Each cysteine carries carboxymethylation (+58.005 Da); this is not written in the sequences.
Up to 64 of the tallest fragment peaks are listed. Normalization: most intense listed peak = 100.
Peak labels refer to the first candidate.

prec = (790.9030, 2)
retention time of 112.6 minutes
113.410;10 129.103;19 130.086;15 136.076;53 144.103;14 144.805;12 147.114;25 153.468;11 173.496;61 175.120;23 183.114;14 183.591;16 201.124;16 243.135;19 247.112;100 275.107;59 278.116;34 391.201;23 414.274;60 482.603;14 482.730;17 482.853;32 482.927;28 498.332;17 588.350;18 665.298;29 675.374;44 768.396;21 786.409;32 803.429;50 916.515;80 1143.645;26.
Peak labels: y1-H2O at 129.103, y1-NH3 at 130.086, immonium Y at 136.076, y1 at 147.114, a2 at 247.112, b2 at 275.107, internal YN at 278.116, internal IYN at 391.201, y4 at 414.274, b5 at 665.298, y7 at 675.374, y8-NH3 at 786.409, y8 at 803.429, y9 at 916.515, y11 at 1143.645
Candidates:
- CIYNLLQSSSPAVK 99%
Elemental formula: C69H113N17O23S; Calculated mass: 1579.7916 Da; Matched intensity: 65%; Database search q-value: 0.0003; Taxon: Homo sapiens; Measured neutral mass: 1579.791 Da

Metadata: Sample source (organism): Homo sapiens. Sample conditions: material: immortalized podocytes, streptavidin pulldown; treatment: BioID bait Rac1; genotype: wild type. Proteins were proteolysed with trypsin. The mass spectrometer was Orbitrap Fusion.